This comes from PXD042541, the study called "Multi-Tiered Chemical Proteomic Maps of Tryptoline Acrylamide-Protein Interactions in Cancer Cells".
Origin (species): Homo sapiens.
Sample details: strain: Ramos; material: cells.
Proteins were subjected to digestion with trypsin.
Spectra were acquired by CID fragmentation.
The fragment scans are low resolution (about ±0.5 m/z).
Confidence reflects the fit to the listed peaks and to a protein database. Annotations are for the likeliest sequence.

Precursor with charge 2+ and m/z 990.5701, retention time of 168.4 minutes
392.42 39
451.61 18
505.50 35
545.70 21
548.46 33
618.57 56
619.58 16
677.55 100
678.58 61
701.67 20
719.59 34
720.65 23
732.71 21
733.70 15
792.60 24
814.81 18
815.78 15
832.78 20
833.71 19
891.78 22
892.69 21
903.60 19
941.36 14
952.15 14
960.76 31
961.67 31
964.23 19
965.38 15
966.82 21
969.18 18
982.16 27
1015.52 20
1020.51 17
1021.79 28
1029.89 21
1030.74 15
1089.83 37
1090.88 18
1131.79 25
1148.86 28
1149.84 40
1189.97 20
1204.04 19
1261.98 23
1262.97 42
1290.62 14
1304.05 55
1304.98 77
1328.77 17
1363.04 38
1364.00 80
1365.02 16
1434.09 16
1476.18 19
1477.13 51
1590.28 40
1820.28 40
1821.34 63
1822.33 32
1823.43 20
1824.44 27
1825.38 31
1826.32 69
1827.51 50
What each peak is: b1 (392.42), b2 (505.50), y4 (548.46), b3 (618.57), b3 M+1 (619.58), y5 (677.55), b4-H2O (701.67), b4 (719.59), y6 (792.60), b5-H2O (814.81), b5 (832.78), y7 (891.78), b6 (960.76), b7 (1089.83), b7 M+1 (1090.88), y9-NH3 (1131.79), y9 (1148.86), y10 (1261.98), y11 (1363.04)
Potential peptides:
1. [TMTpro]-SLLTIQEVDEFLLR (confident)
Modifications: a TMTpro tag on the N-terminus; Formula: C84[13C]7H151N19[15N]2O27; Calculated mass: 1979.1264 Da; Precursor mass error: -0.4 ppm; Explained intensity: 32%; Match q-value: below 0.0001; Protein: DNA ligase 3 (LIG3, P49916); Location: 370-383; Taxon: Homo sapiens; Residues the ladder does not order: F11-R14